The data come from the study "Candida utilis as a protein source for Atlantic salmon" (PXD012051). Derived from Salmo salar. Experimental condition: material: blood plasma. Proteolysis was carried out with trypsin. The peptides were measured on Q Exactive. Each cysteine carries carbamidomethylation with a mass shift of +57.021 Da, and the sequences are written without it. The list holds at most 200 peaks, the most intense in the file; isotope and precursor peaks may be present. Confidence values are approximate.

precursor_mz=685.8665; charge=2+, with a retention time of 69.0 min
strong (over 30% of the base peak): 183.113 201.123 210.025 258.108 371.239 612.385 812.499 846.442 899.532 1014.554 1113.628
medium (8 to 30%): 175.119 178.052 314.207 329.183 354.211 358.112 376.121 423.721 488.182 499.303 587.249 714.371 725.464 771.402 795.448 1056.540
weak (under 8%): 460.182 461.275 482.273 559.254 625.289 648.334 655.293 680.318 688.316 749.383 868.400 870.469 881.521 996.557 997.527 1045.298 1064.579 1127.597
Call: GAEVDSSLLQPVR 99%
PTMs: none; Calculated mass: 1369.7201 Da; Precursor mass error: -1.2 ppm; Matched intensity: 63%; Peptide ends: one end was not made by the enzyme
Explained peaks: 175.119 = y1, 371.239 = y3, 499.303 = y4, 612.385 = y5, 725.464 = y6, 812.499 = y7, 899.532 = y8, 1014.554 = y9, 1113.628 = y10, 258.108 = b3, 354.211 = y3-NH3, 482.273 = y4-NH3, 881.521 = y8-H2O, 996.557 = y9-H2O, 997.527 = y9-NH3, 183.113 = internal-SL-H2O, 201.123 = internal-SL, 314.207 = internal-SLL